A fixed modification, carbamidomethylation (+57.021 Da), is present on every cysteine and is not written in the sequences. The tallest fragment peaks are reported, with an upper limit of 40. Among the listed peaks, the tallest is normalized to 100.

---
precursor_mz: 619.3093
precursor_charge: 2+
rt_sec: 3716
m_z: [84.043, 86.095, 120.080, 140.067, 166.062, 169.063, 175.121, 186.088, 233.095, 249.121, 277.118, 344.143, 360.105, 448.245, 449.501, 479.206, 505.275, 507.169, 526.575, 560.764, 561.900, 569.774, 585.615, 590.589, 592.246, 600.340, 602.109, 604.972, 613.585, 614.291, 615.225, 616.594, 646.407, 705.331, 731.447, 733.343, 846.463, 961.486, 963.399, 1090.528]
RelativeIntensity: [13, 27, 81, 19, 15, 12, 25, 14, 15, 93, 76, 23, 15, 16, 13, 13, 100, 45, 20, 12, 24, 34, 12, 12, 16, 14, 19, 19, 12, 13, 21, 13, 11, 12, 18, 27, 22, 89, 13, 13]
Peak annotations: 175.121 y1, 448.245 y4, 505.275 y5, 731.447 y7, 846.463 y8, 961.486 y9, 1090.528 y10, 277.118 b2, 507.169 b4, 733.343 b6, 600.340 y6-H2O, 249.121 a2, 344.143 int(DN(deam)I), 360.105 int(EDN(deam)), 84.043 imm E-H2O, 86.095 imm L/I, 120.080 imm F
Top hit: FEDN(deam)ILGSVSR (confidence 99%)
Mods: deamidation on N4
Elemental formula: C53H84N14O20
Monoisotopic mass: 1236.5986 Da
Mass error: +4.4 ppm
Bonds covered: 7 of 10
Protein: Universal stress protein (uspA, I3R6W5)
Protein's organism: Haloferax mediterranei
Precursor neutral mass: 1236.604 Da
Order not shown by the fragments: S8-S10

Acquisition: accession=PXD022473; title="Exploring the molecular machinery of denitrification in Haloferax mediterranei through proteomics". The material is from Haloferax mediterranei ATCC 33500. The sample: strain: R-4 (ATCC 33500); material: membrane fraction (detergent micelles); genotype: wild type; treatment: anaerobic with 50 mM nitrate (denitrifying); time: 6 days anaerobic incubation; medium: 20% salt water with 0.5% yeast extract; extract: Triton X-100 solubilised membrane proteins; method: reversed-phase peptide LC, positive ESI QTOF, Auto MS/MS. Protease used: trypsin. Fragmentation was done with CID.